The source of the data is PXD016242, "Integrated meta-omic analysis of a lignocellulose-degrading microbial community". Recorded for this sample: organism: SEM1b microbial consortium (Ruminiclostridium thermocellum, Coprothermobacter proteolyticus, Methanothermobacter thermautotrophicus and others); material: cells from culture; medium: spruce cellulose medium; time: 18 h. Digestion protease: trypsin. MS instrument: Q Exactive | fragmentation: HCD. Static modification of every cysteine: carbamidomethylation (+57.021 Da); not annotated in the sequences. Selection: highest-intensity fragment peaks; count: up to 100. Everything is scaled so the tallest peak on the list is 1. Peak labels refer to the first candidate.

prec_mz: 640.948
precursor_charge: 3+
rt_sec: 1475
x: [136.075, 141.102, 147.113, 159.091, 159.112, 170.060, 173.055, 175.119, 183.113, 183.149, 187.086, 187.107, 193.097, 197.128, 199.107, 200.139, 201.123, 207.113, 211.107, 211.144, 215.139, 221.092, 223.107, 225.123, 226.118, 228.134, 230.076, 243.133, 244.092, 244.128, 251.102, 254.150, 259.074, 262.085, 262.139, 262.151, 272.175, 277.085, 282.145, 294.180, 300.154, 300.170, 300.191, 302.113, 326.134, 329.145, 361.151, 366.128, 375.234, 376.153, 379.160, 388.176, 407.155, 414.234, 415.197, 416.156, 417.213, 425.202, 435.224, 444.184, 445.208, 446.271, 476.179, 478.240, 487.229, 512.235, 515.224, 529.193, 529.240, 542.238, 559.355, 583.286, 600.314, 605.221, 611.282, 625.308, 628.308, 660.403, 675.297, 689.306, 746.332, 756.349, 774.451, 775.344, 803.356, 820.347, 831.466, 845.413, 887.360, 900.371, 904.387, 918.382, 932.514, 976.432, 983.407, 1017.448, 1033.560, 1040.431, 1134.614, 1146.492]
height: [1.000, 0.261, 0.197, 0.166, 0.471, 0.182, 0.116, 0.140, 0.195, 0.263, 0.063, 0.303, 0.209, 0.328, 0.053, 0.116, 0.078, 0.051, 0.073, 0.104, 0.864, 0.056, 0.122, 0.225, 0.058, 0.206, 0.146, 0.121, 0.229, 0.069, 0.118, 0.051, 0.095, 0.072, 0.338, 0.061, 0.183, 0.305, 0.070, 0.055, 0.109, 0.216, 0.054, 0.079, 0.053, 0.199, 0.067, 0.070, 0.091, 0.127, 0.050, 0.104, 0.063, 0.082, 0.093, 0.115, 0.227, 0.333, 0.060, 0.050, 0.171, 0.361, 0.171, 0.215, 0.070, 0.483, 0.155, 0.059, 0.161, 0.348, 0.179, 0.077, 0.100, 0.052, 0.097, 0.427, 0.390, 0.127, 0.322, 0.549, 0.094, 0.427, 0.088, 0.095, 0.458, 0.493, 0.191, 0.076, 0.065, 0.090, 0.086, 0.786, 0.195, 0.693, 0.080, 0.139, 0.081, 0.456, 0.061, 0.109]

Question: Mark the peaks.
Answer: 136.075 [Y immonium]; 147.113 [y1]; 159.091 [W immonium]; 244.092 [int. DGA]; 244.128 [y2-H2O]; 262.139 [y2]; 272.175 [a2]; 300.170 [b2]; 329.145 [y5-H2O++]; 361.151 [int. NVM(ox)]; 366.128 [int. SYD]; 376.153 [int. VM(ox)E]; 379.160 [int. GAYS]; 407.155 [int. DGAY]; 415.197 [b3]; 416.156 [int. WDN]; 425.202 [y3]; 476.179 [int. DNVM(ox)]; 512.235 [y4]; 515.224 [int. WDNV]; 529.193 [int. YSYD]; 529.240 [b4]; 600.314 [a5]; 611.282 [b5-NH3]; 628.308 [b5]; 675.297 [y5]; 746.332 [y6]; 775.344 [b6]; 803.356 [y7]; 887.360 [b7-NH3]; 900.371 [y8-H2O]; 904.387 [b7]; 918.382 [y8]; 1017.448 [y9]; 1146.492 [y10]

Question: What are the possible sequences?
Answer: IWDNVM(ox)EVDGAYSYDK, secure, 99%
Looks chimeric with: EIGYMFGM(ox)YR, 2+, precursor 641.78. Ions: 175.119 [y1]; 243.133 [b2]; 300.154 [b3]; 542.238 [y4]; 689.306 [y5]; 820.347 [y6]; 983.407 [y7]; 1040.431 [y8]